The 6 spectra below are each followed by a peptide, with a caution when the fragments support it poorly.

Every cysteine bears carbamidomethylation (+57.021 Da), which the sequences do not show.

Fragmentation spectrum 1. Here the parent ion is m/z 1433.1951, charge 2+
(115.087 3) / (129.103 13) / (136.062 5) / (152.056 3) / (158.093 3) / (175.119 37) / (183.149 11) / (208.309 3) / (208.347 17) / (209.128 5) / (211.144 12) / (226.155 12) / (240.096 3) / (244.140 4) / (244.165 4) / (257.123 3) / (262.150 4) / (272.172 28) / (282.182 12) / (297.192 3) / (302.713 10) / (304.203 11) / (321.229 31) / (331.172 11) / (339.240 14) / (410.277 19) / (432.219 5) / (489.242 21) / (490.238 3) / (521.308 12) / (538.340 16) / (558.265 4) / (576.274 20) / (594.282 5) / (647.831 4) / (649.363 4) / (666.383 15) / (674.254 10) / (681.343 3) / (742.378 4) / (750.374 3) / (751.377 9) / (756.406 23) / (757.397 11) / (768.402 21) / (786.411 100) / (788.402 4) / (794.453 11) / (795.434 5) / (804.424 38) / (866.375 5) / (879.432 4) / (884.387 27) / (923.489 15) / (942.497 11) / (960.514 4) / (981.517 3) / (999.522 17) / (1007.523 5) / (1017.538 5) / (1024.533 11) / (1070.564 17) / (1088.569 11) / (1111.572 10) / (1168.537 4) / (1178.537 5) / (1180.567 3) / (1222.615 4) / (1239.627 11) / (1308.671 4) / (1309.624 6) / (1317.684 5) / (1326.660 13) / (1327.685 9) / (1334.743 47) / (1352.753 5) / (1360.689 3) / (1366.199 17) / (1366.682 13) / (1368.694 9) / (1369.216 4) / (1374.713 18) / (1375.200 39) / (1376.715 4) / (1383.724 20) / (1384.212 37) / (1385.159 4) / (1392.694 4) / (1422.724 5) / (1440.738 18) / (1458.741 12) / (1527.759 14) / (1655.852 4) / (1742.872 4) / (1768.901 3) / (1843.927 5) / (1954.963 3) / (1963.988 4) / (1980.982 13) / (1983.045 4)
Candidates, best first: no reliable match
Neutral mass: 2864.376 Da

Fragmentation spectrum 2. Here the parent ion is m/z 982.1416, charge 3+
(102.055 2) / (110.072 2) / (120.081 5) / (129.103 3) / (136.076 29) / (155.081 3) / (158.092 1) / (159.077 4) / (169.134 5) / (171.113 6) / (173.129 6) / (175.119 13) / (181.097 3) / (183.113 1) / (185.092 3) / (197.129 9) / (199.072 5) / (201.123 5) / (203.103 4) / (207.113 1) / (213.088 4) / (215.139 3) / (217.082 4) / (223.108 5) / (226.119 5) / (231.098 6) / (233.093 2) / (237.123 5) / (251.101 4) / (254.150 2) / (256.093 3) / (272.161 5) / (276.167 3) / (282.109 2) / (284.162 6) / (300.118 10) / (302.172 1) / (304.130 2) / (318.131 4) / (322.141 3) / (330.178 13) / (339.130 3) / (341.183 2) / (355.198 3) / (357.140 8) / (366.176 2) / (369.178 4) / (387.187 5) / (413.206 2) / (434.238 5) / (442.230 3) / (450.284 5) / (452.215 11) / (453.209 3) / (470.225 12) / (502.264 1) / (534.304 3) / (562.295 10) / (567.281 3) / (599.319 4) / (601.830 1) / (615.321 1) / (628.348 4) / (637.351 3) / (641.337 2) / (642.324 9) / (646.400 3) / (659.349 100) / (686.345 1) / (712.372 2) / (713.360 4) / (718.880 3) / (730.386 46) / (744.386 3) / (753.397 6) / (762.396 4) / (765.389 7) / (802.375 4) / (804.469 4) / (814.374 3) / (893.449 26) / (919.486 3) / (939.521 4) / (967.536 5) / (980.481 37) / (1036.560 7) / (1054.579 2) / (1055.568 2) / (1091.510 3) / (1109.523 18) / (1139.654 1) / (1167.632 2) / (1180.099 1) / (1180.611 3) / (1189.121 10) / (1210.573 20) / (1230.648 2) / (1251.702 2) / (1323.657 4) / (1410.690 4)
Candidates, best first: {"LGTDT[Phospho]PPVRPVSAYSLTESYAPGAGTTR": 0.80, "LGTDTPPVRPVS[Phospho]AYSLTESYAPGAGTTR": 0.15}
Localization is not certain.
Neutral mass: 2943.403 Da
Annotated peaks under the best match:
y1+	175.119
y2+	276.167
y4+	434.238
y6+	562.295
y7+	659.349
y7++	330.178
y8+	730.386
y9+	893.449
y10+	980.481
y11+	1109.523
y12+	1210.573
y13+	1323.657
y14+	1410.690
y23++	1189.121
b2+	171.113
b3+	272.161
b4+	387.187
b13++	686.345
y1-NH3+	158.092
y7-H2O+	641.337
y7-NH3+	642.324
y8-H2O+	712.372
y8-NH3+	713.360
y11-H2O+	1091.510
y23-H2O++	1180.099
y23-NH3++	1180.611
b3-H2O+	254.150
b4-H2O+	369.178
b5-H3PO4+	470.225
b6-H3PO4+	567.281
b12-H3PO4++	601.830
b13-H3PO4++	637.351
b14-H3PO4++	718.880
b15-H3PO4++	762.396
b15-H2O++	802.375
internal PG	155.081
internal GT	159.077
internal PV-CO	169.134
internal SL-CO	173.129
internal SL-H2O	183.113
internal TT-H2O	185.092
internal PV	197.129
internal TD-H2O	199.072
internal SL	201.123
internal TT	203.103
internal TE-H2O	213.088
internal LT	215.139
internal TD	217.082
internal YS-CO	223.108
internal APG	226.119
internal TE	231.098
internal YS-H2O	233.093
internal YS	251.101
internal PVS	284.162
internal TES-H2O	300.118
internal SLT	302.172
internal SAY-H2O	304.130
internal TES	318.131
internal SAY	322.141
internal PVSA	355.198
internal PPVR	450.284
internal PPVRPV	646.400
imm E	102.055
imm Y	136.076

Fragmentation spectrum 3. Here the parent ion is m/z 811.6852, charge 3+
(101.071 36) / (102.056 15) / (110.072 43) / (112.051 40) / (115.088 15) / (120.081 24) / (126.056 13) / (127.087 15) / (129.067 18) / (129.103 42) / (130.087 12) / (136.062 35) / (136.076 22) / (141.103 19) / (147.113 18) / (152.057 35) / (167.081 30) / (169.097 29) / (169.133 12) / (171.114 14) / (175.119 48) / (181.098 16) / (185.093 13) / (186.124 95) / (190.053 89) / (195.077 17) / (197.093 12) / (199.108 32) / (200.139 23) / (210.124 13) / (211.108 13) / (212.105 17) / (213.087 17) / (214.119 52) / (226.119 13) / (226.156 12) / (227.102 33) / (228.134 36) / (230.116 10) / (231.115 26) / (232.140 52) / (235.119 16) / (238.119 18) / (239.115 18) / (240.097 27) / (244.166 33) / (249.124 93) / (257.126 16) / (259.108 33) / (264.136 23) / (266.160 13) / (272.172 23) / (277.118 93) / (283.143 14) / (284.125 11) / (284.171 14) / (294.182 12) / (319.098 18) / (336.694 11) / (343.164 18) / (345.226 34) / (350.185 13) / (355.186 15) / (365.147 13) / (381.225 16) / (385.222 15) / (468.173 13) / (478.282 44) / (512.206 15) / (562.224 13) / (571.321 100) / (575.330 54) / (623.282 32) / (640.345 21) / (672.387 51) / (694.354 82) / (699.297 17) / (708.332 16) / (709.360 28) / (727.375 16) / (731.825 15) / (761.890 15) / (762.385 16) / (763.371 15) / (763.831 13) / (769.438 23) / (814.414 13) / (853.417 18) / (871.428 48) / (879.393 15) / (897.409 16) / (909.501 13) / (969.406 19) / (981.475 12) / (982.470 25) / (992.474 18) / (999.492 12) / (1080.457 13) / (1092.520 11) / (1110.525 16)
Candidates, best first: no reliable match
Neutral mass: 2432.034 Da

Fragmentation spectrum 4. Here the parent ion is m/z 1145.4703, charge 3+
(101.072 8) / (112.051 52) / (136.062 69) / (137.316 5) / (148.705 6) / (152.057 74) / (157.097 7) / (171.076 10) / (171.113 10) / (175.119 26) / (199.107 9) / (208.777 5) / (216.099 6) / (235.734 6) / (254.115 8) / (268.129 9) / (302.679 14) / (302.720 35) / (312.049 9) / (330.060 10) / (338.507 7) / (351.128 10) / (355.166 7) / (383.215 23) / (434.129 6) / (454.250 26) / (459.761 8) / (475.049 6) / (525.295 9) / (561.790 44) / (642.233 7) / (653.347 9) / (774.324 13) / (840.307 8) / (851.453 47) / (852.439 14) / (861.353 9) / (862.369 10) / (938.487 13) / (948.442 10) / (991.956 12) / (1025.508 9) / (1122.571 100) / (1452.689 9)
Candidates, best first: unassigned
Neutral mass: 3433.389 Da

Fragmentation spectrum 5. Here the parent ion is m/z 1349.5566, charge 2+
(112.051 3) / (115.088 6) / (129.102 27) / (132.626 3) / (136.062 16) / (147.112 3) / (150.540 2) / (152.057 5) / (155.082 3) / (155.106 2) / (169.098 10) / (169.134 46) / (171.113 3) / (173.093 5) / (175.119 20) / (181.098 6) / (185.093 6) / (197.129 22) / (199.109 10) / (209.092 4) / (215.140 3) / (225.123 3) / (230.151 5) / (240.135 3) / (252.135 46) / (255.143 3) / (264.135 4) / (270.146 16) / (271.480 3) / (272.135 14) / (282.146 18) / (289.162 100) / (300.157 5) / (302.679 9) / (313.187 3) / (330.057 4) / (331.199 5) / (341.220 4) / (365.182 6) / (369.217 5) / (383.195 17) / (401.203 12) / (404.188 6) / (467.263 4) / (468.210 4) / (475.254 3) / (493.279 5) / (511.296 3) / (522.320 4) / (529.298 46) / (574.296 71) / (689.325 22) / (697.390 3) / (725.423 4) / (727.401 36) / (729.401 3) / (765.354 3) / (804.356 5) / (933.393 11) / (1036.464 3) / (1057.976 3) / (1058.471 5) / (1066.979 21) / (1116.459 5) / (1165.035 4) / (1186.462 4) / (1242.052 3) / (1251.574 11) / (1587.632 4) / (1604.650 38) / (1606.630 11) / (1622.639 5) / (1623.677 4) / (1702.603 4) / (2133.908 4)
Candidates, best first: no reliable match
Neutral mass: 2697.099 Da

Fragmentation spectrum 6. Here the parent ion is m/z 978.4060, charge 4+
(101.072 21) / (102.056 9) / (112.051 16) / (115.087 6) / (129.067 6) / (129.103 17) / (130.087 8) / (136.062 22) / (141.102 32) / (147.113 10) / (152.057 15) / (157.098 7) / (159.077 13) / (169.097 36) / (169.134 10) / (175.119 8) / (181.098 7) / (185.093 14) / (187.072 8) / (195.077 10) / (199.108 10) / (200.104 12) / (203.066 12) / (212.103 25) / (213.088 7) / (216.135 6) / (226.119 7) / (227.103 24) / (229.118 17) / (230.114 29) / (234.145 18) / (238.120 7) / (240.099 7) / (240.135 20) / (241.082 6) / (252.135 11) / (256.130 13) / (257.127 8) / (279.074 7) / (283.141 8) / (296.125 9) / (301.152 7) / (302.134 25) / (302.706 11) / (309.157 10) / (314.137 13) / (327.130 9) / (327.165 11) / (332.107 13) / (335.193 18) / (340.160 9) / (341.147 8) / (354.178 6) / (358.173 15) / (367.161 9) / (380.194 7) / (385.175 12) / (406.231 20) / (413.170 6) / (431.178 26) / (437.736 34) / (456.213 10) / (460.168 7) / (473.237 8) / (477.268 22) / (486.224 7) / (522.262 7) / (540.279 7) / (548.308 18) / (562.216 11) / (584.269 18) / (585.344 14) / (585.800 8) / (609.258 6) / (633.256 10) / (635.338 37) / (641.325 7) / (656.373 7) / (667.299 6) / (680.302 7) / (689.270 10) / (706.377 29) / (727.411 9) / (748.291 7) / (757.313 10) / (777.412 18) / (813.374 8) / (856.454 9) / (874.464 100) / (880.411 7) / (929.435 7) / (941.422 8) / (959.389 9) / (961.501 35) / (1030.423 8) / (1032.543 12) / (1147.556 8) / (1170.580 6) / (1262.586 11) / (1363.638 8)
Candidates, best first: unknown
Neutral mass: 3909.595 Da

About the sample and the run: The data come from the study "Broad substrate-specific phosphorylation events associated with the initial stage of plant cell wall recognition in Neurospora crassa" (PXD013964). Derived from Neurospora crassa. Mass spectrometer: Q Exactive.